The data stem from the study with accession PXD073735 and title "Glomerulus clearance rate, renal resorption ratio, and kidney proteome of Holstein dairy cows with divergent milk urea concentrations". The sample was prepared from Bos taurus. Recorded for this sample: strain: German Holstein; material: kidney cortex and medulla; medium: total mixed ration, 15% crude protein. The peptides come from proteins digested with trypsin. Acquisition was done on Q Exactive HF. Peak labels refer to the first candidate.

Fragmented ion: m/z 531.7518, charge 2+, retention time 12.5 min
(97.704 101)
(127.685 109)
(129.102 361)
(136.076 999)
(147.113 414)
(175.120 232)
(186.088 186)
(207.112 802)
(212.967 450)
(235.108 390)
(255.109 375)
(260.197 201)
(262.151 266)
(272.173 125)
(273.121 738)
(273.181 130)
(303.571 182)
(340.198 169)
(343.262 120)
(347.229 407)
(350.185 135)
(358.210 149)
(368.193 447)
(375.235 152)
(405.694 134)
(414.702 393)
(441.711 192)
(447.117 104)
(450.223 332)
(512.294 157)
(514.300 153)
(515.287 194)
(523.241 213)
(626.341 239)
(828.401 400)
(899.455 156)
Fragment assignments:
175.120	y1
262.151	y2
375.235	y3
512.294	y4
626.341	y5
828.401	y7
414.702	y7++
450.223	y8++
235.108	b2
358.210	y3-NH3
405.694	y7-H2O++
441.711	y8-NH3++
207.112	a2
523.241	p-NH3++
136.076	Imm-Y
ID: YASDNHLSR (99%)
PTMs: none
Monoisotopic mass: 1061.4890 Da
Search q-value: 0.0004
Species: Bos taurus
Precursor neutral mass: 1061.489 Da
Stretches of unproven order: S3-D4